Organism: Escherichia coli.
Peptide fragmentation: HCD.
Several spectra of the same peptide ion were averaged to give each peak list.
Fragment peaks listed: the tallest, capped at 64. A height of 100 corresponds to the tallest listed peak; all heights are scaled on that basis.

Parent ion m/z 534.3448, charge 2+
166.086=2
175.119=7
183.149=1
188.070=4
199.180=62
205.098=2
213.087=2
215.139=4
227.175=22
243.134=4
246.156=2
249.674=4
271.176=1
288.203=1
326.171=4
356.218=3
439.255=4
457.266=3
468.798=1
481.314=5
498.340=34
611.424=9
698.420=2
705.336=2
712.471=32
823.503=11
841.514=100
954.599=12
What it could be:
* IIETLPLLR - 0.99
Molecular formula: C50H90N12O13 | Species: Escherichia coli
Fragment ions: y7 = 841.514, a2 = 199.180, y4 = 498.340, y6 = 712.471, b2 = 227.175, y8 = 954.599, y7-18 = 823.503, y5 = 611.424, y1 = 175.119, y4-17 = 481.314, b4-18 = 439.255, internal-IE = 243.134, y4^2 = 249.674, internal-TL = 215.139, b3 = 356.218, b4 = 457.266, y8-18^2 = 468.798, y2-17 = 271.176, y2 = 288.203